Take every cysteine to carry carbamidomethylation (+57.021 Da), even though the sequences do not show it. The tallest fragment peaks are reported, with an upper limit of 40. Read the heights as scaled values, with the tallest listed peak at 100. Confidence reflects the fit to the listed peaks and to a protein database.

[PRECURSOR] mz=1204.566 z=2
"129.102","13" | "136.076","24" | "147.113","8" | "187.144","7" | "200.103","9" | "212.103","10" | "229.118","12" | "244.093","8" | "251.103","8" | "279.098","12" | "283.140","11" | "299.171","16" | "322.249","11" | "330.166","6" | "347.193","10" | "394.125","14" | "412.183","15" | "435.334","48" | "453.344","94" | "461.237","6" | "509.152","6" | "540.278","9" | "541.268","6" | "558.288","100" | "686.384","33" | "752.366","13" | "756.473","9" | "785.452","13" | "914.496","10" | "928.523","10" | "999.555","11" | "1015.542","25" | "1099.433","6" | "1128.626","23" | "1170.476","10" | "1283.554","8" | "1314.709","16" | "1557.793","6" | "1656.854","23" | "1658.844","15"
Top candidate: IDYDDQTNEWLTEVKPNAEK
Conf.: almost certain
Monoisotopic mass: 2407.1179 Da
Bonds covered: 13 of 19
Neutral mass: 2407.117 Da
Stretches of unproven order: I1-D2, Y3-Q6, N8-E9, A18-E19
Peak labels: 129.10 (y1-H2O) | 136.08 (immonium Y) | 147.11 (y1) | 212.10 (PN internal) | 229.12 (b2) | 244.09 (DQ internal) | 251.10 (DY-CO internal) | 279.10 (DY internal) | 283.14 (PNA internal) | 330.17 (y3-NH3) | 347.19 (y3) | 394.13 (DYD internal) | 412.18 (PNAE internal) | 461.24 (y4) | 509.15 (DYDD internal) | 540.28 (y5-H2O) | 541.27 (y5-NH3) | 558.29 (y5) | 686.38 (y6) | 785.45 (y7) | 914.50 (y8) | 1015.54 (y9) | 1128.63 (y10) | 1314.71 (y11) | 1557.79 (y13) | 1658.84 (y14)

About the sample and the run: The study's record names Spodoptera frugiperda and Trichoplusia ni. Sample details: strain: Sf21; material: cells; extract: tryptic peptides, high pH reversed-phase prefractionated; method: MaxQuant Andromeda peak list, HCD FTMS. Digestion protease: trypsin. The peak lists were processed by MaxQuant, which moves fragments of known charge to their 1+ m/z.